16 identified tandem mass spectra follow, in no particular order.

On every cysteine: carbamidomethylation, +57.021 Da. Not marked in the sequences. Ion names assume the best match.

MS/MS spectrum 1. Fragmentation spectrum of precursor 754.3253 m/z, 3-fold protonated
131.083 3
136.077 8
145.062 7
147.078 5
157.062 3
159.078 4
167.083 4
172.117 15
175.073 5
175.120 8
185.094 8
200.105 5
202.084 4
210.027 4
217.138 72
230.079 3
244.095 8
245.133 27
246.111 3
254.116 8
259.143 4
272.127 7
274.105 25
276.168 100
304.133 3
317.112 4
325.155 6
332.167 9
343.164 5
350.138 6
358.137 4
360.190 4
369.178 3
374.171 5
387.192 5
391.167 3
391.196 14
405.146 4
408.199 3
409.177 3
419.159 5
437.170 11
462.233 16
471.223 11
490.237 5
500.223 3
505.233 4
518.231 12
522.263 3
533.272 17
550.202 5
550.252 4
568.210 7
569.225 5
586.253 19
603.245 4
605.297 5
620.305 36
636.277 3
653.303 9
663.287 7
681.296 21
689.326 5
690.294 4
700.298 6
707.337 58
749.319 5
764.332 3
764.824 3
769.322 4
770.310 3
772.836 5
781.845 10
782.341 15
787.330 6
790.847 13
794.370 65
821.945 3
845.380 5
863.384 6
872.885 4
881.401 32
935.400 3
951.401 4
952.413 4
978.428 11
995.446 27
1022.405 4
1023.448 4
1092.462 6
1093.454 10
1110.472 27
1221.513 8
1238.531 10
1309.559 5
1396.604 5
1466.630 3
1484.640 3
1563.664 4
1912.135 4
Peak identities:
- 175.120: y1 +R
- 276.168: y2 +T
- 391.196: y3 +D
- 462.233: y4 +A
- 533.272: y5 +A
- 620.305: y6 +S
- 707.337: y7 +S
- 794.370: y8 +S
- 881.401: y9 +S
- 995.446: y10 +N
- 1110.472: y11 +D
- 1238.531: y12 +Q
- 1309.559: y13 +A
- 1396.604: y14 +S
- 790.847: y16++ +PS
- 245.133: b2 +ML
- 332.167: b3 +S
- 518.231: b5 +GE
- 681.296: b6 +Y
- 952.413: b9 +PSS
- 1023.448: b10 +A
- 259.143: y2-NH3
- 374.171: y3-NH3
- 689.326: y7-H2O
- 863.384: y9-H2O
- 1092.462: y11-H2O
- 1093.454: y11-NH3
- 1221.513: y12-NH3
- 690.294: y14-NH3++
- 1563.664: y16-NH3
- 781.845: y16-H2O++
- 782.341: y16-NH3++
- 500.223: b5-H2O
- 663.287: b6-H2O
- 217.138: a2
- 490.237: a5
- 653.303: a6
- 131.083: int SA-CO
- 145.062: int SG
- 147.078: int SS-CO
- 157.062: int SS-H2O
- 159.078: int SA
- 167.083: int PS-H2O
- 175.073: int SS
- 185.094: int PS
- 200.105: int AQ
- 202.084: int NS
- 230.079: int DN
- 244.095: int QD
- 246.111: int SSA
- 254.116: int PSS-H2O
- 272.127: int PSS
- 274.105: int SGE
- 317.112: int DNS
- 343.164: int PSSA
- 350.138: int GEY
- 358.137: int QDN
- 387.192: int LSGE
- 437.170: int SGEY
- 471.223: int PSSAQ
- 586.253: int PSSAQD
- 136.077: imm Y
Peptide: MLSGEYPSSAQDNSSSSAADTR
ID confidence: 99%
Also possible: -
Modified residues: none | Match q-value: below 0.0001 | Source protein: Rho GTPase-activating protein 190 isoform X1 (LOC113498072, A0A7E5VZJ4)

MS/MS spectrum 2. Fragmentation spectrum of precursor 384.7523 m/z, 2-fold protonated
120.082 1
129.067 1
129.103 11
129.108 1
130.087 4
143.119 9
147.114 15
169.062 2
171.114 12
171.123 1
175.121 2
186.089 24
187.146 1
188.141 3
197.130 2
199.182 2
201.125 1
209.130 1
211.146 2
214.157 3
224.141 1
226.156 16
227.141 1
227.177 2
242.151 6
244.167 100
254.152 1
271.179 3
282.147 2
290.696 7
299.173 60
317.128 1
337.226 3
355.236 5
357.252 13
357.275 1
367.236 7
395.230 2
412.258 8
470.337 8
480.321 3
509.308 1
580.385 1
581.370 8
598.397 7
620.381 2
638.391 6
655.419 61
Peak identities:
- 147.114: y1 +K
- 244.167: y2 +P
- 357.252: y3 +L
- 470.337: y4 +L
- 598.397: y5 +Q
- 655.419: y6 +G
- 171.114: b2 +LG
- 299.173: b3 +Q
- 412.258: b4 +L
- 129.103: y1-H2O
- 130.087: y1-NH3
- 226.156: y2-H2O
- 227.141: y2-NH3
- 581.370: y5-NH3
- 638.391: y6-NH3
- 282.147: b3-NH3
- 395.230: b4-NH3
- 143.119: a2
- 271.179: a3
- 186.089: int GQ
- 199.182: int LL-CO
- 211.146: int LP
- 214.157: int QL-CO
- 227.177: int LL
- 242.151: int QL
- 355.236: int QLL
Peptide: LGQLLPK
ID confidence: 99%
Also possible: -
Modified residues: none | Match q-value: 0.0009 | Source protein: Reticulocalbin-3 (LOC113501104, A0A7E5WB83)

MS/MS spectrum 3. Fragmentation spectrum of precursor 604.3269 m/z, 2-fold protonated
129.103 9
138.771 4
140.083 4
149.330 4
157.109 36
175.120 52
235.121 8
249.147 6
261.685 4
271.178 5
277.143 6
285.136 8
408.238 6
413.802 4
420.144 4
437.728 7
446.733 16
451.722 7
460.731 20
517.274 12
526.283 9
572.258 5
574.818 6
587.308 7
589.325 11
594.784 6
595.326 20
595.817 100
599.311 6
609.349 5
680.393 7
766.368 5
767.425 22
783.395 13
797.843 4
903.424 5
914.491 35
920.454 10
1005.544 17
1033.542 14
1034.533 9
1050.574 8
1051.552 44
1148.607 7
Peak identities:
- 175.120: y1 +R
- 609.349: y5
- 680.393: y6 +A
- 767.425: y7 +S
- 914.491: y8 +F
- 1051.552: y9 +H
- 526.283: y9++
- 599.311: b5
- 783.395: b7 +PS
- 920.454: b8 +H
- 460.731: b8++
- 1033.542: b9 +I
- 517.274: b9++
- 157.109: y1-H2O
- 271.178: y2-NH3
- 408.238: y3-NH3
- 1034.533: y9-NH3
- 277.143: b2-NH3
- 766.368: b7-NH3
- 903.424: b8-NH3
- 451.722: b8-H2O++
- 1005.544: a9
- 595.326: parent-H2O++
- 595.817: parent-NH3++
- 285.136: int HF
Peptide: RHFSAPSHIR
ID confidence: 99%
Also possible: -
Modified residues: none | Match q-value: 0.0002 | Source protein: 60S ribosomal protein L26 (LOC113505833, A0A7E5WUF4)

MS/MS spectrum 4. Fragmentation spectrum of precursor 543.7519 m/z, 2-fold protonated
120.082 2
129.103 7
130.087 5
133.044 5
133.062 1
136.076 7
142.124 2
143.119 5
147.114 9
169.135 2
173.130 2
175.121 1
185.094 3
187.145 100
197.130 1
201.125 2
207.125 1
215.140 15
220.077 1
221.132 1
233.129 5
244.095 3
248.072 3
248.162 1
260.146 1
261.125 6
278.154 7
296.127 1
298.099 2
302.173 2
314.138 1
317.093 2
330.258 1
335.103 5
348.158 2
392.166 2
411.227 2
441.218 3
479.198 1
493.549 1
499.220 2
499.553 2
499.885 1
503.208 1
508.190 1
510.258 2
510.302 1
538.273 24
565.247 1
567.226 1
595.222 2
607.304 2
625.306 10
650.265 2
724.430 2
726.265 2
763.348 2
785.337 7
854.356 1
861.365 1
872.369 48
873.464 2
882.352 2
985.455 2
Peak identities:
- 147.114: y1 +K
- 278.154: y2 +M
- 441.218: y3 +Y
- 538.273: y4 +P
- 625.306: y5 +S
- 785.337: y6 +C
- 872.369: y7 +S
- 985.455: y8 +L
- 215.140: b2 +TL
- 302.173: b3 +S
- 129.103: y1-H2O
- 130.087: y1-NH3
- 260.146: y2-H2O
- 261.125: y2-NH3
- 854.356: y7-H2O
- 197.130: b2-H2O
- 187.145: a2
- 173.130: int LS-CO
- 185.094: int SP
- 201.125: int LS
- 220.077: int SC-CO
- 248.072: int SC
- 317.093: int SCS-H2O
- 335.103: int SCS
- 348.158: int SPY
- 392.166: int PYM
- 479.198: int SPYM
- 508.190: int CSPY
- 133.044: imm C(cam)
- 136.076: imm Y
Peptide: TLSCSPYMK
ID confidence: 99%
Also possible: -
Modified residues: only the fixed ones | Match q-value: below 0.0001 | Source protein: Conserved oligomeric Golgi complex subunit 5 (LOC113493798, A0A7E5VH32)

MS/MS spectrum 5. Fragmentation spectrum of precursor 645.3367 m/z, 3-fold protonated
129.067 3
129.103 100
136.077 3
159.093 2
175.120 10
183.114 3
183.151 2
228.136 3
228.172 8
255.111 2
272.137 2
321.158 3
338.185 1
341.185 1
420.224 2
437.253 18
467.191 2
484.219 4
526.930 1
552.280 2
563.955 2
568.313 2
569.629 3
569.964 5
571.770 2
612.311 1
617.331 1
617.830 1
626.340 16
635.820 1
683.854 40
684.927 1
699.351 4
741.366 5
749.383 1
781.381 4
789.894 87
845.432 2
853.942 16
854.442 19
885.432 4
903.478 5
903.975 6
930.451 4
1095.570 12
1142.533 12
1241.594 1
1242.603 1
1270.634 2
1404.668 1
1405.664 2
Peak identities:
- 175.120: y1 +R
- 338.185: y2 +Y
- 437.253: y3 +V
- 552.280: y4 +D
- 699.351: y5 +F
- 885.432: y6 +W
- 1095.570: y8 +PL
- 626.340: y9++ +R
- 683.854: y10++ +D
- 741.366: y11++ +D
- 789.894: y12++ +P
- 853.942: y13++ +K
- 569.629: y13+++
- 903.478: y14++ +V
- 129.067: b2 +GA
- 228.136: b3 +V
- 568.313: b6 +KPD
- 420.224: b8++ +DR
- 749.383: b13++
- 321.158: y2-NH3
- 617.331: y9-H2O++
- 617.830: y9-NH3++
- 781.381: y12-NH3++
- 845.432: y13-NH3++
- 228.172: int VK
- 272.137: int DR
- 341.185: int KPD
- 484.219: int PDDR
- 136.077: imm Y
- 159.093: imm W
- 569.964: y13+++ 13C
- 854.442: y13++ 13C
- 903.975: y14++ 13C
Peptide: GAVKPDDRPLWFDVYR
ID confidence: 99%
Also possible: -
Modified residues: none | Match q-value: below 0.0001 | Source protein: Small ribosomal subunit protein mS23 (LOC113491881, A0A7E5V9B4)

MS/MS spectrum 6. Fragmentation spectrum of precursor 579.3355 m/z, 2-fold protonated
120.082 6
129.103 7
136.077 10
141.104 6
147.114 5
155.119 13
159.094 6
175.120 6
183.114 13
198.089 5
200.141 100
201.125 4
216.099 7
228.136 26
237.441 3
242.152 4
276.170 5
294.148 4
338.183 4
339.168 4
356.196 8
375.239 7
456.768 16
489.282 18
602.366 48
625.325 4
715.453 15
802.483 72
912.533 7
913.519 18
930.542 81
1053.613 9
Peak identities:
- 175.120: y1 +R
- 276.170: y2 +T
- 375.239: y3 +V
- 489.282: y4 +N
- 602.366: y5 +I
- 715.453: y6 +I
- 802.483: y7 +S
- 930.542: y8 +Q
- 228.136: b2 +NI
- 356.196: b3 +Q
- 912.533: y8-H2O
- 913.519: y8-NH3
- 456.768: y8-H2O++
- 338.183: b3-H2O
- 339.168: b3-NH3
- 200.141: a2
- 183.114: int SI-H2O
- 198.089: int QS-H2O
- 201.125: int SI
- 216.099: int QS
- 242.152: int IQ
Peptide: NIQSIINVTR
ID confidence: 99%
Also possible: -
Modified residues: none | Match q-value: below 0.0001 | Source protein: non-specific serine/threonine protein kinase (LOC113493668, A0A7E5VGT0)

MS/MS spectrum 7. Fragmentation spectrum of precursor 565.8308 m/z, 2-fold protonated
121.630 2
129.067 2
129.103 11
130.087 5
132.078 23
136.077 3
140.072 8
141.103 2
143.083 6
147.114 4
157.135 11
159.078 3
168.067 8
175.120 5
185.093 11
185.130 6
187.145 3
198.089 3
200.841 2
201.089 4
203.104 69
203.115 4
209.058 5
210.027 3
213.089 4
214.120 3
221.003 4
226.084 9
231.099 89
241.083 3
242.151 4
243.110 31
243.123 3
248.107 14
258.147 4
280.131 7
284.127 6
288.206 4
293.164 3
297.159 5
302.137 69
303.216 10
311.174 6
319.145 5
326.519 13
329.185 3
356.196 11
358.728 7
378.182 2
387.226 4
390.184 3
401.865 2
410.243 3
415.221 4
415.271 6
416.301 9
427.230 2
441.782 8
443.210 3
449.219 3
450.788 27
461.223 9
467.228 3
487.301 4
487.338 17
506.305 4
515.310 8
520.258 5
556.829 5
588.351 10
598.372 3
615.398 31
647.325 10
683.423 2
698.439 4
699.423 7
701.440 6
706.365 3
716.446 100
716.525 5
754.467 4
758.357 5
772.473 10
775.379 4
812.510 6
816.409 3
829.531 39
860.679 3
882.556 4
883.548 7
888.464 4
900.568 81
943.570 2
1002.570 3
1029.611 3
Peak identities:
- 147.114: y1 +K
- 303.216: y2 +R
- 416.301: y3 +I
- 487.338: y4 +A
- 615.398: y5 +Q
- 716.446: y6 +T
- 358.728: y6++
- 829.531: y7 +L
- 415.271: y7++
- 900.568: y8 +A
- 450.788: y8++
- 1029.611: y9 +E
- 515.310: y9++
- 231.099: b2 +TE
- 302.137: b3 +A
- 415.221: b4 +L
- 129.103: y1-H2O
- 130.087: y1-NH3
- 598.372: y5-NH3
- 698.439: y6-H2O
- 699.423: y6-NH3
- 812.510: y7-NH3
- 882.556: y8-H2O
- 883.548: y8-NH3
- 441.782: y8-H2O++
- 506.305: y9-H2O++
- 213.089: b2-H2O
- 284.127: b3-H2O
- 203.104: a2
- 387.226: a4
- 556.829: parent-H2O++
- 157.135: int AL-CO
- 185.130: int AL
- 201.089: int EA
Peptide: TEALTQAIRK
ID confidence: 99%
Also possible: -
Modified residues: none | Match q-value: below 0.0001 | Source protein: RuvB-like helicase (LOC113508933, A0A7E5X5W2)

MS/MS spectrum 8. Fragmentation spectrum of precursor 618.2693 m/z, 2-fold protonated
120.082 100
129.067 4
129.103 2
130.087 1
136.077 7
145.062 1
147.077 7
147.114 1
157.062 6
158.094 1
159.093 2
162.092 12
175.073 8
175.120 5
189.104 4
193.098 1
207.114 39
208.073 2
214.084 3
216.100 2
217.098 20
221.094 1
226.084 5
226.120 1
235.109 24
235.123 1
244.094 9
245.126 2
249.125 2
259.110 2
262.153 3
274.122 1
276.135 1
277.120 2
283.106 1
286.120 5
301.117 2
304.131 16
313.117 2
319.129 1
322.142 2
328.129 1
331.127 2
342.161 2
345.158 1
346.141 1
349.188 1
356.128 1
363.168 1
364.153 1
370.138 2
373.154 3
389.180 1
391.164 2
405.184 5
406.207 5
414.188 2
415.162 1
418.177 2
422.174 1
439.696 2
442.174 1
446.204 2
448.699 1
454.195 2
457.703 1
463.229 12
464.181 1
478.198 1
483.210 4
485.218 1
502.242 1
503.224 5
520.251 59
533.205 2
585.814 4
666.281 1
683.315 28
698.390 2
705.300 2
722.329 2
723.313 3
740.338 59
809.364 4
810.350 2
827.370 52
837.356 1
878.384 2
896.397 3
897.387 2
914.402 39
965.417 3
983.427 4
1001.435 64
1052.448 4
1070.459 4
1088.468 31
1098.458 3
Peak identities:
- 175.120: y1 +R
- 262.153: y2 +S
- 349.188: y3 +S
- 406.207: y4 +G
- 463.229: y5 +G
- 520.251: y6 +G
- 683.315: y7 +Y
- 342.161: y7++
- 740.338: y8 +G
- 827.370: y9 +S
- 414.188: y9++
- 914.402: y10 +S
- 457.703: y10++
- 1001.435: y11 +S
- 1088.468: y12 +S
- 235.109: b2 +FS
- 322.142: b3 +S
- 158.094: y1-NH3
- 245.126: y2-NH3
- 389.180: y4-NH3
- 446.204: y5-NH3
- 502.242: y6-H2O
- 503.224: y6-NH3
- 722.329: y8-H2O
- 723.313: y8-NH3
- 809.364: y9-H2O
- 810.350: y9-NH3
- 405.184: y9-H2O++
- 896.397: y10-H2O
- 448.699: y10-H2O++
- 983.427: y11-H2O
- 1070.459: y12-H2O
- 217.098: b2-H2O
- 304.131: b3-H2O
- 391.164: b4-H2O
- 478.198: b5-H2O
- 207.114: a2
- 145.062: int SG
- 147.077: int SS-CO
- 157.062: int SS-H2O
- 175.073: int SS
- 193.098: int GY-CO
- 221.094: int GY
- 319.129: int SSSG
- 120.082: imm F
- 136.077: imm Y
Peptide: FSSSSGYGGGSSR
ID confidence: 99%
Also possible: -
Modified residues: none | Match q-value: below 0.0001 | Source protein: Keratin, type I cytoskeletal 9 (KRT9, P35527)

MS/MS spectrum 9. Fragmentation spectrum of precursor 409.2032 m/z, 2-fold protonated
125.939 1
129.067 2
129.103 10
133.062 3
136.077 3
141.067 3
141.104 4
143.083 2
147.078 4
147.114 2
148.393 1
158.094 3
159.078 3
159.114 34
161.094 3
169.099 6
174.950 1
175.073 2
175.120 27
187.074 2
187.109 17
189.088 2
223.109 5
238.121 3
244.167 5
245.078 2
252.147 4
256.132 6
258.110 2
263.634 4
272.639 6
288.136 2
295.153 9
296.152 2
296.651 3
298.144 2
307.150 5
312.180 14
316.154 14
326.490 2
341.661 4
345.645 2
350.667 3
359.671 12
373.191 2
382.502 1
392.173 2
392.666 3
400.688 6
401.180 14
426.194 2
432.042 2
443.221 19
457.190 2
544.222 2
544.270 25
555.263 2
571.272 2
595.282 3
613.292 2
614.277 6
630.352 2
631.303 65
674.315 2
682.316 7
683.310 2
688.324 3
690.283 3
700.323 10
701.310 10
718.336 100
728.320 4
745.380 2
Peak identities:
- 175.120: y1 +R
- 312.180: y2 +H
- 443.221: y3 +M
- 544.270: y4 +T
- 272.639: y4++
- 631.303: y5 +S
- 316.154: y5++
- 718.336: y6 +S
- 359.671: y6++
- 187.109: b2 +VS
- 158.094: y1-NH3
- 295.153: y2-NH3
- 426.194: y3-NH3
- 263.634: y4-H2O++
- 613.292: y5-H2O
- 614.277: y5-NH3
- 307.150: y5-H2O++
- 700.323: y6-H2O
- 701.310: y6-NH3
- 350.667: y6-H2O++
- 169.099: b2-H2O
- 256.132: b3-H2O
- 159.114: a2
- 400.688: parent-NH3++
- 147.078: int SS-CO
- 161.094: int ST-CO
- 175.073: int SS
- 189.088: int ST
- 457.190: int STMH
Peptide: VSSTMHR
ID confidence: 99%
Also possible: -
Modified residues: none | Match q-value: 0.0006 | Source protein: Eukaryotic translation initiation factor 3 subunit M (LOC113508254, A0A7E5X1G5)

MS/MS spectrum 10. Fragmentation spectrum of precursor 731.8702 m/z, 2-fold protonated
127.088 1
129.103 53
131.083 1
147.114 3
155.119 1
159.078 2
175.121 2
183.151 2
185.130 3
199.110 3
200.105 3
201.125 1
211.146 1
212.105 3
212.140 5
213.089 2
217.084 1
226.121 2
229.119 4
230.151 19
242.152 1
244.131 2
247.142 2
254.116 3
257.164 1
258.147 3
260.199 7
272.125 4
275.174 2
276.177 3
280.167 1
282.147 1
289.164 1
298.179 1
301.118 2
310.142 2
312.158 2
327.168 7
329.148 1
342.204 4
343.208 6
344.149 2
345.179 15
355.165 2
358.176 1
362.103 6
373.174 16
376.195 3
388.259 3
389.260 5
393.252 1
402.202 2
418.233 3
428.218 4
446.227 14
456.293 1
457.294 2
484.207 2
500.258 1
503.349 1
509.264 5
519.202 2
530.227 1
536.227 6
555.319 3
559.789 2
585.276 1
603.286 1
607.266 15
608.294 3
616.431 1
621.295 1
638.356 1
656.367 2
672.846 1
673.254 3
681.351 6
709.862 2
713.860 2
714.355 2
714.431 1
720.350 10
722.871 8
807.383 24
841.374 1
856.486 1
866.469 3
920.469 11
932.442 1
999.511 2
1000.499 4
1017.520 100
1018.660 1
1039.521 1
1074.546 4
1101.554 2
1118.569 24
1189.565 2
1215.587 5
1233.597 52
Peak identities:
- 175.121: y1 +R
- 289.164: y3 +GG
- 376.195: y4 +S
- 536.227: y5 +C
- 607.266: y6 +A
- 720.350: y7 +L
- 807.383: y8 +S
- 920.469: y9 +L
- 1017.520: y10 +P
- 509.264: y10++
- 1118.569: y11 +T
- 559.789: y11++
- 1233.597: y12 +D
- 681.351: y13++ +K
- 230.151: b2 +TK
- 345.179: b3 +D
- 446.227: b4 +T
- 656.367: b6 +PL
- 856.486: b8 +SL
- 519.202: y5-NH3
- 999.511: y10-H2O
- 1000.499: y10-NH3
- 500.258: y10-H2O++
- 1215.587: y12-H2O
- 608.294: y12-H2O++
- 212.140: b2-H2O
- 327.168: b3-H2O
- 428.218: b4-H2O
- 638.356: b6-H2O
- 418.233: a4
- 722.871: parent-H2O++
- 183.151: int PL-CO
- 185.130: int LA
- 199.110: int TP
- 201.125: int LS
- 211.146: int PL
- 217.084: int DT
- 244.131: int KD
- 280.167: int PLS-H2O
- 298.179: int PLS
Peptide: TKDTPLSLACSGGR
ID confidence: 99%
Also possible: -
Modified residues: only the fixed ones | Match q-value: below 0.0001 | Source protein: Ankyrin repeat domain-containing protein 17 isoform X1 (LOC113496677, A0A7E5VUF2)

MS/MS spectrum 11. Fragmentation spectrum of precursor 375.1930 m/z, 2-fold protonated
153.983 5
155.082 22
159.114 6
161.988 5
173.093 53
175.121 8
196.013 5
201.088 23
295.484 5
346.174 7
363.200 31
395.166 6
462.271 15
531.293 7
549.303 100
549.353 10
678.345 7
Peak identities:
- 175.121: y1 +R
- 363.200: y3 +ST
- 462.271: y4 +V
- 549.303: y5 +S
- 678.345: y6 +E
- 201.088: b2 +AE
- 346.174: y3-NH3
- 531.293: y5-H2O
- 173.093: a2
Peptide: AESVSTR
ID confidence: 99%
Also possible: -
Modified residues: none | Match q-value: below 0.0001 | Source protein: Spectrin beta chain, non-erythrocytic 1 isoform X1 (LOC113507246, A0A7E5WZP3)

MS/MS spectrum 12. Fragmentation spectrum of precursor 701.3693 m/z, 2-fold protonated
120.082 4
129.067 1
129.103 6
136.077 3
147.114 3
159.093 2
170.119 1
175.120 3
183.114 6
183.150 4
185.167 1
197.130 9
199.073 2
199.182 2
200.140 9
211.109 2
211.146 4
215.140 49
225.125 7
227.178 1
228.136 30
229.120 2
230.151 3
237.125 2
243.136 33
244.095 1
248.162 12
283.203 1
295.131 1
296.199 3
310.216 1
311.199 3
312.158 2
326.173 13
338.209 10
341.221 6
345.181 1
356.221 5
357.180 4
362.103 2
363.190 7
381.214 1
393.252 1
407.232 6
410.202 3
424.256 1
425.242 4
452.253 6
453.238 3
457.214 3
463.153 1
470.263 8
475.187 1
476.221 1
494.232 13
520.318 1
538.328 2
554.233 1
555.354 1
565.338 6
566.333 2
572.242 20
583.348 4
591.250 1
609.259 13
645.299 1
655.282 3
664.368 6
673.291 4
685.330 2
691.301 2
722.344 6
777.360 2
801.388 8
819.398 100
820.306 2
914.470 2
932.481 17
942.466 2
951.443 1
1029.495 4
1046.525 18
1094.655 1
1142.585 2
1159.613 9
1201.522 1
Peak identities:
- 147.114: y1 +K
- 248.162: y2 +T
- 363.190: y3 +D
- 494.232: y4 +M
- 609.259: y5 +D
- 722.344: y6 +L
- 819.398: y7 +P
- 410.202: y7++
- 932.481: y8 +L
- 1046.525: y9 +N
- 1159.613: y10 +L
- 243.136: b2 +EL
- 356.221: b3 +L
- 470.263: b4 +N
- 583.348: b5 +L
- 129.103: y1-H2O
- 230.151: y2-H2O
- 345.181: y3-H2O
- 476.221: y4-H2O
- 591.250: y5-H2O
- 801.388: y7-H2O
- 914.470: y8-H2O
- 1029.495: y9-NH3
- 1142.585: y10-NH3
- 225.125: b2-H2O
- 338.209: b3-H2O
- 452.253: b4-H2O
- 453.238: b4-NH3
- 565.338: b5-H2O
- 215.140: a2
- 555.354: a5
- 183.150: int LP-CO
- 199.182: int LL-CO
- 200.140: int LN-CO
- 211.146: int LP
- 227.178: int LL
- 228.136: int LN
- 229.120: int LD
- 326.173: int PLD
- 341.221: int LLN
- 362.103: int DMD
- 457.214: int PLDM
- 463.153: int DMDT
- 475.187: int LDMD
- 572.242: int PLDMD
- 673.291: int PLDMDT
Peptide: ELLNLPLDMDTK
ID confidence: 99%
Also possible: -
Modified residues: none | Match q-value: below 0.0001 | Source protein: LOW QUALITY PROTEIN: baculoviral IAP repeat-containing protein 6-like (LOC113492500, A0A7E5VBV7)

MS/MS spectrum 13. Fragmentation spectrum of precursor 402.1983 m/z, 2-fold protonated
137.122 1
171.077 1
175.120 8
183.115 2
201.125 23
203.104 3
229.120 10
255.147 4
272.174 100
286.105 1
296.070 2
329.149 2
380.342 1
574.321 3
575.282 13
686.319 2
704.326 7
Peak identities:
- 175.120: y1 +R
- 272.174: y2 +P
- 575.282: y5 +STD
- 704.326: y6 +E
- 229.120: b2 +VE
- 255.147: y2-NH3
- 686.319: y6-H2O
- 201.125: a2
Peptide: VESTDPR
ID confidence: 99%
Also possible: -
Modified residues: none | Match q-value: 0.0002 | Source protein: Protein 4.1 homolog isoform X1 (LOC113494423, A0A7E5VJS5)

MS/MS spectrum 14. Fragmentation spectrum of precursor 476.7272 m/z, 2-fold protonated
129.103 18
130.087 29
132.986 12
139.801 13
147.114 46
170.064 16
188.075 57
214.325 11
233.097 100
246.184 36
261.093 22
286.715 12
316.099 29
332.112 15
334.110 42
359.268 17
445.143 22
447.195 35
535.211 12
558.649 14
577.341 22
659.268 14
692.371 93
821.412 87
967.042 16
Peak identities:
- 147.114: y1 +K
- 246.184: y2 +V
- 359.268: y3 +L
- 577.341: y5 +SM
- 692.371: y6 +D
- 821.412: y7 +E
- 261.093: b2 +ME
- 129.103: y1-H2O
- 130.087: y1-NH3
- 445.143: b4-H2O
- 233.097: a2
- 316.099: int DSM-H2O
- 332.112: int EDS
- 334.110: int DSM
- 447.195: int DSML
Peptide: MEDSMLVK
ID confidence: 99%
Also possible: -
Modified residues: none | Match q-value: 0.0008 | Source protein: T-complex protein 1 subunit epsilon (LOC113504153, A0A7E5WP28)

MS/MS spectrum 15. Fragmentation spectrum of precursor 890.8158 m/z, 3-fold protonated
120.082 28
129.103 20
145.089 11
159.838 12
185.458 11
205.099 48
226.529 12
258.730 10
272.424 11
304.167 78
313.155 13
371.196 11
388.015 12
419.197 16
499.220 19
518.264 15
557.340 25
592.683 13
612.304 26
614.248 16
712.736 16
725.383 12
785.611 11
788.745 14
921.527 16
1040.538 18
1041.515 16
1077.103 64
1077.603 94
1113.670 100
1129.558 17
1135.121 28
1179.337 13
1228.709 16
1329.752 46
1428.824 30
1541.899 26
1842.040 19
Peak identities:
- 1113.670: y10
- 557.340: y10++
- 1228.709: y11 +D
- 1329.752: y12 +T
- 1428.824: y13 +V
- 1541.899: y14 +I
- 1077.103: y20++
- 205.099: b2 +FG
- 304.167: b3 +V
- 518.264: b5 +VD
- 1129.558: b11
- 129.103: y1-H2O
- 313.155: int PNT
- 371.196: int GVVD
- 499.220: int PNTGE
- 612.304: int PNTGEI
- 120.082: imm F
- 1077.603: y20++ 13C
Peptide: FGVVDPNTGEIIVTDPVTGKQEVKK
ID confidence: 90%
Also possible: -
Modified residues: none | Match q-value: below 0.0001 | Source protein: Protein 4.1 homolog isoform X1 (LOC113494423, A0A7E5VJS5)

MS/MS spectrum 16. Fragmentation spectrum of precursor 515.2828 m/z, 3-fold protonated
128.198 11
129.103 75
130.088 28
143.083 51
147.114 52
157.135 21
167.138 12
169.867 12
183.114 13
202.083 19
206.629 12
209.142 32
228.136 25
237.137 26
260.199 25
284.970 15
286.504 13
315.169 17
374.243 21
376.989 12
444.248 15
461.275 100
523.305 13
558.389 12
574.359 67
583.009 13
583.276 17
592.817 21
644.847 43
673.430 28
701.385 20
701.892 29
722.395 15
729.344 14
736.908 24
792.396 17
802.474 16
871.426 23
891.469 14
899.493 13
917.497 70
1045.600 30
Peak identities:
- 147.114: y1 +K
- 260.199: y2 +L
- 374.243: y3 +N
- 461.275: y4 +S
- 574.359: y5 +I
- 673.430: y6 +V
- 802.474: y7 +E
- 917.497: y8 +D
- 1045.600: y9 +K
- 523.305: y9++
- 644.847: y11++ +NE
- 701.385: y12++ +L
- 736.908: y13++ +A
- 143.083: b2 +AA
- 871.426: b8
- 129.103: y1-H2O
- 130.088: y1-NH3
- 444.248: y4-NH3
- 899.493: y8-H2O
- 202.083: int SN
- 228.136: int LN
- 315.169: int ISN
- 701.892: y12++ 13C
Peptide: AALNEKDEVISNLK
ID confidence: 99%
Also possible: -
Modified residues: none | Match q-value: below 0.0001 | Source protein: RB1-inducible coiled-coil protein 1 isoform X1 (LOC113501058, A0A7E5WB03)

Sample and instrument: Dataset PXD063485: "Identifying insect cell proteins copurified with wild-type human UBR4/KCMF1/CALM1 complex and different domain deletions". The sample was sourced from Trichoplusia ni. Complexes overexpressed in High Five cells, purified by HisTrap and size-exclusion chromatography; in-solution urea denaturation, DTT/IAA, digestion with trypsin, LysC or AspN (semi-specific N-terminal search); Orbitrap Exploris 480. Conditions of this sample: strain: High Five cells; material: purified recombinant human UBR4/KCMF1/CALM1 complex with copurified insect proteins; extract: HisTrap affinity and size-exclusion purification. The enzyme used for digestion was trypsin. The spectra come from Orbitrap Exploris 480, and fragmentation was by HCD.